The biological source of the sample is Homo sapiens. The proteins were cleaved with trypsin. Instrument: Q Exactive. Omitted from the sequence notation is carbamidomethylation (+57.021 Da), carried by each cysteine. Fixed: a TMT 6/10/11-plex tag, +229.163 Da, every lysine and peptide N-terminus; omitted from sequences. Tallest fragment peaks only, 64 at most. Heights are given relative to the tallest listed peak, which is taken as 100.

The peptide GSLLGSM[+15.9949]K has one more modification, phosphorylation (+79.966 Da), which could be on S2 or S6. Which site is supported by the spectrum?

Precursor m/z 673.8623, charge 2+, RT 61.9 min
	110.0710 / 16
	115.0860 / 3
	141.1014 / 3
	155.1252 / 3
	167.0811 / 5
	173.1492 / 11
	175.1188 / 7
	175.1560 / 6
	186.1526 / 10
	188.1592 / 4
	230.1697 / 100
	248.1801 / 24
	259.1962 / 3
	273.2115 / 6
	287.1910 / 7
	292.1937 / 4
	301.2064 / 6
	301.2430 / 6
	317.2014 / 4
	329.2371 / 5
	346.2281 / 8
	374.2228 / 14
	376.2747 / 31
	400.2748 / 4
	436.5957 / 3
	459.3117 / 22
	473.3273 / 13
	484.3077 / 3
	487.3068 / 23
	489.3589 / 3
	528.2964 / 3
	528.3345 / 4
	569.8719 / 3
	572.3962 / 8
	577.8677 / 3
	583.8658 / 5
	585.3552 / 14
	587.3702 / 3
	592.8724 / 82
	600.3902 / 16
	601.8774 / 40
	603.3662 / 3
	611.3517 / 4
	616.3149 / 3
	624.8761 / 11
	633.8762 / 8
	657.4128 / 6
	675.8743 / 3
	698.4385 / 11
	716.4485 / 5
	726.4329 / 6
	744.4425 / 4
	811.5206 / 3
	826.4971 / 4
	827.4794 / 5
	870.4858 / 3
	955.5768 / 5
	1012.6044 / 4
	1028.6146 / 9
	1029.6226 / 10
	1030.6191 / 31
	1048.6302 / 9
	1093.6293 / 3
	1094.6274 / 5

GSLLGS[+79.9663]M[+15.9949]K, with S6 as the site. Judged by b2 at 374.2228, b3 at 487.3068 and b4 at 600.3902, the fit is to S6 and not to S2.

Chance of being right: 99%
Matched peaks: cleaved tag 230.17, a1 259.20, b1 287.19, a2 346.23, b2 374.22, y1 376.27, a3 459.31, b3 487.31, a4 572.40, b4 600.39, parent-H3PO4++ 624.88, b5 657.41, b6-H3PO4 726.43